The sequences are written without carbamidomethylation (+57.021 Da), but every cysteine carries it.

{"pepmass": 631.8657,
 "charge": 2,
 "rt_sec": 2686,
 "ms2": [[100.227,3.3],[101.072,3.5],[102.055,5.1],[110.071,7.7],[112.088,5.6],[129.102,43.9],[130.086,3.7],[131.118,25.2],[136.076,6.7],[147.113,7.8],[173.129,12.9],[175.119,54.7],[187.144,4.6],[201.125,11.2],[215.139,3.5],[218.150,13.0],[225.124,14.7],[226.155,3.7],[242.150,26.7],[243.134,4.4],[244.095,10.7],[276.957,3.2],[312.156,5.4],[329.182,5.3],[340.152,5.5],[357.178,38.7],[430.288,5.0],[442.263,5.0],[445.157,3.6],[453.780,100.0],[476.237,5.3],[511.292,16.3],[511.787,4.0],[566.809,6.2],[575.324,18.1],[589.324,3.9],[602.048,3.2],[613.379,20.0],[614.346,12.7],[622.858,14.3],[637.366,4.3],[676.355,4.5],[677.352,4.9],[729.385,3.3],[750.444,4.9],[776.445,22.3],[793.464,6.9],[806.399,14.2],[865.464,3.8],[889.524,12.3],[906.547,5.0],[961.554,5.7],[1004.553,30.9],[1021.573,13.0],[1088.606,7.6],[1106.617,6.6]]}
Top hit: LQDLYSIVRR
ID confidence: near certain
Precursor error: +2.0 ppm
Cleavages seen: 6 of 9
Species: Homo sapiens
Measured neutral mass: 1261.717 Da
Order not shown by the fragments: Y5-I7, V8-R9
Fragment matches: Q immonium 101.072, R-NH3 immonium 112.088, Y immonium 136.076, internal SI-CO 173.129, y1+ 175.119, internal SI 201.125, b2-NH3+ 225.124, b2+ 242.150, internal QD 244.095, a3+ 329.182, b3-NH3+ 340.152, b3+ 357.178, y3+ 430.288, y7++ 453.780, y8++ 511.292, y9-NH3++ 566.809, y9++ 575.324, y5-NH3+ 613.379, precursor-H2O++ 622.858, y6-NH3+ 776.445, y6+ 793.464, y7-NH3+ 889.524, y7+ 906.547, y8-NH3+ 1004.553, y8+ 1021.573, b9+ 1088.606

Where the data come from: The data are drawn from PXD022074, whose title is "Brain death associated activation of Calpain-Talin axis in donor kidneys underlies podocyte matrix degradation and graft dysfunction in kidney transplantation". The biological source of the sample is Homo sapiens. Experimental condition: run type: fraction series; material: kidney cortex biopsy, pooled; fraction: gel slice 04. For digestion, trypsin was used. Instrument: Q Exactive HF.